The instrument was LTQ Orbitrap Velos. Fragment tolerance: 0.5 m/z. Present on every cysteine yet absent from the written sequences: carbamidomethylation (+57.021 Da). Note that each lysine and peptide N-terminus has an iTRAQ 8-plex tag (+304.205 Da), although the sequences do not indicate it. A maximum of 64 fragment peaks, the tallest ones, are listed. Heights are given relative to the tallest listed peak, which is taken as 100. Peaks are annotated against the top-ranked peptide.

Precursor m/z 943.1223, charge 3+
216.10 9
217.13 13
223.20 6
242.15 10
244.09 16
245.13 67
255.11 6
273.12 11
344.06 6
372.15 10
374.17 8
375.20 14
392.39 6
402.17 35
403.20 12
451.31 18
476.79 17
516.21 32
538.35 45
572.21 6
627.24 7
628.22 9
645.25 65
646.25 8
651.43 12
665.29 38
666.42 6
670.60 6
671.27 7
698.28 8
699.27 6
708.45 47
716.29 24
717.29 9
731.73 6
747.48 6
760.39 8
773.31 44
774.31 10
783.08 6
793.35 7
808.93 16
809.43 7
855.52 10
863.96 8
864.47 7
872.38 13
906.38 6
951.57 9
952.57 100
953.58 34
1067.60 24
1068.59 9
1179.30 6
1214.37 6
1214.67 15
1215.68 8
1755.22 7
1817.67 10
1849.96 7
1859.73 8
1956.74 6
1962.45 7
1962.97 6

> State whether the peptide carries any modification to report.
Yes, record phosphorylation on S3, oxidation on P14 and oxidation on P17.

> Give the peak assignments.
[(245.13, "y2 +P(ox)L"), (516.21, "y5 +P(ox)TG"), (645.25, "y6 +E"), (808.93, "b8++"), (627.24, "y6-H2O"), (665.29, "b4-H3PO4"), (402.17, "b5-H3PO4++"), (760.39, "b8-H3PO4++"), (1214.67, "b15-H3PO4++"), (872.38, "a5"), (646.25, "y6 isotope")]

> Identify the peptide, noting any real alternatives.
HGS(ph)PHQKRWHNEEP(ox)TGP(ox)L, 90%